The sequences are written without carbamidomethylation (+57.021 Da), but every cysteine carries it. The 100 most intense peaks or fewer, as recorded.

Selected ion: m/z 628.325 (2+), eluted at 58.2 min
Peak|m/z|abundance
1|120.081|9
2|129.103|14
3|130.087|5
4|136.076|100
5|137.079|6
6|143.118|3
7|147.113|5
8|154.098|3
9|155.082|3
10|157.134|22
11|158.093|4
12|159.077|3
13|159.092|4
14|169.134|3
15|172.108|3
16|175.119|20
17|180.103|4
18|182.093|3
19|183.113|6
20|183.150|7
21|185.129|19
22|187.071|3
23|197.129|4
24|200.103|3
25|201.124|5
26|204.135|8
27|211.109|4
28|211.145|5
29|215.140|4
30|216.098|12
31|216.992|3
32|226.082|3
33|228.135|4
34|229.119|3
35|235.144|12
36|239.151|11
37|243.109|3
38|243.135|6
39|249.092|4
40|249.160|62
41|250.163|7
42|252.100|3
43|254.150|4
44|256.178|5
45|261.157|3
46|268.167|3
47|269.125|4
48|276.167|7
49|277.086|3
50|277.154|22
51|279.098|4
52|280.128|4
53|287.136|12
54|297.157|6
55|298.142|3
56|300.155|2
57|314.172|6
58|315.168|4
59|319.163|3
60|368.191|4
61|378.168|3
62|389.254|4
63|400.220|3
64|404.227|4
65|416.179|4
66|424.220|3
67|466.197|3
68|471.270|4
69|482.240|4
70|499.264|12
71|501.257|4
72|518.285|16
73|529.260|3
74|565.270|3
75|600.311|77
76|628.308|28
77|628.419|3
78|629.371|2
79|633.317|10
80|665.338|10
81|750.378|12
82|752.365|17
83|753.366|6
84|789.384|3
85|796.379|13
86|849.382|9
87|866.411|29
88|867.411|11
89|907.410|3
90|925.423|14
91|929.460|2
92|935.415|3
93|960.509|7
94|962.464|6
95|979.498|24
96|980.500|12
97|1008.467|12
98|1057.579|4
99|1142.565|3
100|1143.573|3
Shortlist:
1. LYLNSFNQTR [secure, 99%]
Molecular formula: C56H86N16O17 | Theoretical neutral mass: 1254.6357 Da | Explained intensity: 42% | Bond coverage: 8 of 9 | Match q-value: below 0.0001 | Species: Proteus mirabilis | Observed mass: 1254.635 Da
Ion assignments:
120.081	F immonium
136.076	Y immonium
137.079	Y immonium isotope
158.093	y1-NH3
175.119	y1
249.160	a2
250.163	a2 isotope
276.167	y2
277.154	b2
297.157	internal LNS-H2O
315.168	internal LNS
404.227	y3
665.338	y5
752.365	y6
753.366	y6 isotope
849.382	y7-NH3
866.411	y7
867.411	y7 isotope
962.464	b8-H2O
979.498	y8
980.500	y8 isotope
1142.565	y9
1143.573	y9 isotope
Likely also present: ALM[Oxidation]EYDETLR/2 at m/z 628.80, with b2 185.129, y3 389.254, y5 633.317, y6 796.379, y7 925.423

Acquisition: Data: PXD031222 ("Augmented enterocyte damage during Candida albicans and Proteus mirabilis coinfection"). The study covers Candida albicans and Proteus mirabilis HI4320. Experimental condition: strain: HI4320; medium: KBM cell culture medium; treatment: none (unconditioned medium); time: 5 h. Digestion protease: trypsin. Spectra from Q Exactive HF.